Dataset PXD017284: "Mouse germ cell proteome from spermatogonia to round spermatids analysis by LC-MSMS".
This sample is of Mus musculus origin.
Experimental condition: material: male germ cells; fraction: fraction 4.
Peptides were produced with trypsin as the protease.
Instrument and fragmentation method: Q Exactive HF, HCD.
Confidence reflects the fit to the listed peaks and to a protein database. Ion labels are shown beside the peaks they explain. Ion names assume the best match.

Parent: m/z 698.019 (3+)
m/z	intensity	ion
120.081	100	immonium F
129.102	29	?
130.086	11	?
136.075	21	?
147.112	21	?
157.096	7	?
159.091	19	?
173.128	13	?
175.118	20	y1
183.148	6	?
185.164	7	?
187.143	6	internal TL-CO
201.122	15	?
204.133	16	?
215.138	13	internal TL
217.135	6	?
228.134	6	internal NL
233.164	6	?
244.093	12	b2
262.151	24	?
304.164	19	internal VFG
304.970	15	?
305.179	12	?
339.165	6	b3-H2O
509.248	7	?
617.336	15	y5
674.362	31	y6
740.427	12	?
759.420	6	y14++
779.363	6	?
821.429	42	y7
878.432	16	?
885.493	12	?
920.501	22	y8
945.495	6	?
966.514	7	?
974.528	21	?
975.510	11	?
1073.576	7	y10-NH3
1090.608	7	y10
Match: ENLMSAENLGIVFGPTLMR
Confidence in the match: 0.90
Mods: none
Calculated mass: 2091.0493 Da
Backbone bonds with an ion: 8 of 18
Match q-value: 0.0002
Protein: N-chimaerin (Chn1, Q91V57)
Residues: 410-428
Protein's organism: Mus musculus
Neutral mass: 2091.035 Da